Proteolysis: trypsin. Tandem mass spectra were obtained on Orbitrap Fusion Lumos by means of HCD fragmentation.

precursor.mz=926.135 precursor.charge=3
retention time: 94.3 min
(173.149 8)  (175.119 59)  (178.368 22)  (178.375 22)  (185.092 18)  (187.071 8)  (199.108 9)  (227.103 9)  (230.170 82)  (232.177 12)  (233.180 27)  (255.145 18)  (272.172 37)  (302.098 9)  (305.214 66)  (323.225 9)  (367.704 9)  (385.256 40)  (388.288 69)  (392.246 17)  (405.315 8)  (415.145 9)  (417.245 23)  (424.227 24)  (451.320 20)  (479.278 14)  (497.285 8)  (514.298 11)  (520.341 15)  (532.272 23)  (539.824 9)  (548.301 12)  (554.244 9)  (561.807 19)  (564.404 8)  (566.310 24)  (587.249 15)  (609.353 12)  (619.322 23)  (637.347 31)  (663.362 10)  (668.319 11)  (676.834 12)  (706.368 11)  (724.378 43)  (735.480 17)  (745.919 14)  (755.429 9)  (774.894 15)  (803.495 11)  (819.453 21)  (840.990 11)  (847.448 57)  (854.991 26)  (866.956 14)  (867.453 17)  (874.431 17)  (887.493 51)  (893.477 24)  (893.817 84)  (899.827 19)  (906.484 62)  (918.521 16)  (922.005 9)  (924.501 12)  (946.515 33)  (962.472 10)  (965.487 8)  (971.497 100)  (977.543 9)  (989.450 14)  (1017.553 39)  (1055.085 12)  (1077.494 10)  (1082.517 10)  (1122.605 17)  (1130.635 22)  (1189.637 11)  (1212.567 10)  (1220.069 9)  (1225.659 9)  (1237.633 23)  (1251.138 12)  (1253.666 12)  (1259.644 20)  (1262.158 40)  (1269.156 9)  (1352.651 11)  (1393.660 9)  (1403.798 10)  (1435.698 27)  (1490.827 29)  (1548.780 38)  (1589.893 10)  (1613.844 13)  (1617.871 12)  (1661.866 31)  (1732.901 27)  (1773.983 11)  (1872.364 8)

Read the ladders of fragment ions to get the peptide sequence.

In neutral form, the 3+ precursor at m/z 926.135 has a mass of 2775.383 Da.

y ladder as read from the C-terminus, with water plus a proton (19.018) as the base:
y1 175.119: +156.101 = R
y3 735.480: +560.361 = perhaps K(+304.21) + Q (order unknown)
y ion 1122.605: +387.125 = a stretch of undetermined residues
y ion 1237.633: +115.028 = D
y ion 1352.651: +115.018 = D
Taking the last y ion from MH+ leaves 1423.74 = a stretch of undetermined residues

The b series is read from the N-terminus and starts from a proton (1.007):
b2 185.092: +184.085 = perhaps P + S (order unknown)
b4 415.145: +230.053 = a mass that would fit D + D
b5 847.448: +432.303 = K(+304.21)
b6 946.515: +99.067 = V
b7 1017.553: +71.038 = A
b8 1130.635: +113.082 = L/I

Across the two ladders, b 1130.635 to the complement of y 1352.651: 294.11 = perhaps F + M(+15.99), or M + Y (order unknown)

What the steps support is [184.085 Da][230.053 Da]K[+304.2071]VAL[294.11 Da]DD[387.125 Da][560.361 Da]R; they leave the rest open. L is written for L/I.

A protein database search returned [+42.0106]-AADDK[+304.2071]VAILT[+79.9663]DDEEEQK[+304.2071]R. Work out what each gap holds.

184.085: [+42.0106]-AA, 184.085 by calculation
230.053: DD, 230.054 by calculation
294.11: LT[+79.9663], 294.098 by calculation
387.125: EEE, 387.128 by calculation
560.361: QK[+304.2071], 560.361 by calculation
Its calculated mass is 2775.382 Da, and the precursor gives 2775.383.

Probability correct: 0.99
Peak annotations: tag ion (305.214), y1 (175.119), b5 (847.448), b7 (1017.553), y10-98 (1548.780), b6 (946.515), y11-98 (1661.866), y9-98 (1435.698), y12-98 (1732.901), b5(2+) (424.227), p-98(3+) (893.477), y7(2+) (619.322), y7 (1237.633), b8 (1130.635), a5 (819.453), y6(2+) (561.807), b2 (185.092), y6 (1122.605), y12-98(2+)+i (867.453), y3 (735.480), a6 (918.521), y10-98(2+) (774.894), y12-98(2+) (866.956), y8(2+) (676.834), y8 (1352.651), y8-17(2+) (668.319), int. DDK[+304.2071] (663.362), b4 (415.145), int. ADD (302.098), y5(2+) (497.285)